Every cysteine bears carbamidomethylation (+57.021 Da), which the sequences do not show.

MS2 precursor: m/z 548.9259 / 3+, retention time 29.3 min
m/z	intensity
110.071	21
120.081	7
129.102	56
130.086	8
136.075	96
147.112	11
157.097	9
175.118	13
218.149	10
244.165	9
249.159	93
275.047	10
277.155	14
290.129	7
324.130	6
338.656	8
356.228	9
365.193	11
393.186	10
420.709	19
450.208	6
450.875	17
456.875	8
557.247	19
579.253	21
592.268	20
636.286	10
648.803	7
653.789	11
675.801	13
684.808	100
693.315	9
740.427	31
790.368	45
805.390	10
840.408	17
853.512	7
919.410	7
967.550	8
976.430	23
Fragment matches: y(1) at 175.118, y(6) at 592.268, y(7) at 693.315, y(8) at 790.368, y(9) at 919.410, y(10) at 976.430, y(11)^2 at 557.247, y(13)^2 at 636.286, y(14)^2 at 684.808, y(14)^3 at 456.875, b(2) at 277.155, y(14)-H2O^2 at 675.801, a(2) at 249.159, int(HGE) at 324.130, int(PGTH) at 393.186, int(PGTHG) at 450.208, int(PGTHGE) at 579.253, H immonium at 110.071, Y immonium at 136.075
Candidate: YIPGTHGEPTGGSSER (0.99)
Modified residues: none | Monoisotopic mass: 1643.7540 Da | Mass error: +1.2 ppm | Matched intensity: 66% | Cleavages seen: 9 of 15 | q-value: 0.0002 | Neutral mass: 1643.756 Da

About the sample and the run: Taxonomy: Marchantia polymorpha. Experimental condition: run type: fraction series; material: thallus with rhizoids; pooled conditions: Tak-1, Tak-2, Mpfer-1, Mpmri-1; extract: strong cation exchange fractionation; fraction: SCX fraction 8. Proteins were digested with trypsin. Recorded with HCD fragmentation (instrument: Q Exactive Plus).